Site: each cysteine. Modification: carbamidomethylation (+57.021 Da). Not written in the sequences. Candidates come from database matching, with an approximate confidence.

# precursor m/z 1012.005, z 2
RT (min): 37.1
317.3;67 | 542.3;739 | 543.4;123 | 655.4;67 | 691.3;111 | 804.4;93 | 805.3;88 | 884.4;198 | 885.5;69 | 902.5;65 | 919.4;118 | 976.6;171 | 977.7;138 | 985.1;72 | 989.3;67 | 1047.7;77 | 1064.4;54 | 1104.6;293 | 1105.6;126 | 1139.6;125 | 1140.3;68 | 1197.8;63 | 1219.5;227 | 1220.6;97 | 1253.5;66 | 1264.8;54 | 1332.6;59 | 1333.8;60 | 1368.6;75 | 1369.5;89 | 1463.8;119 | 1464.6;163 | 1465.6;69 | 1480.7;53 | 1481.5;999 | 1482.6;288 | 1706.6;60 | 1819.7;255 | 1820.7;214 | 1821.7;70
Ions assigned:
317.3  y(3)
542.3  y(5)
655.4  y(6)
884.4  y(8)
1047.7  y(9)
1104.6  y(10)
1219.5  y(11)
1332.6  y(12)
691.3  b(6)
804.4  b(7)
919.4  b(8)
976.6  b(9)
1139.6  b(10)
1253.5  b(11)
1368.6  b(12)
1481.5  b(13)
1706.6  b(15)
1819.7  b(16)
902.5  b(8)-NH3
1463.8  b(13)-H2O
1464.6  b(13)-NH3
543.4  y(5) iso1
885.5  y(8) iso1
1105.6  y(10) iso1
1220.6  y(11) iso1
1333.8  y(12) iso1
1465.6  b(13)-NH3 iso1
1482.6  b(13) iso1
1820.7  b(16) iso1
Possible sequences:
1) GLYEEVIDGYNDLPQIGK - 99%
PTMs: none; Theoretical neutral mass: 2021.9946 Da; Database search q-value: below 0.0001; Neutral mass: 2021.995 Da; Order taken from the database: G1-V6, P14-Q15, G17-K18

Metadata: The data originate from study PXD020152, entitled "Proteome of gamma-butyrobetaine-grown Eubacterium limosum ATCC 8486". Origin (species): Eubacterium limosum. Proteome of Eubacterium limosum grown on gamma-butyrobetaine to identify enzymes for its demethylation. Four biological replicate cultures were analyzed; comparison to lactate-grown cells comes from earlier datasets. Digestion was done with trypsin. Acquired on Orbitrap Fusion. Fragment tolerance: 0.5 m/z.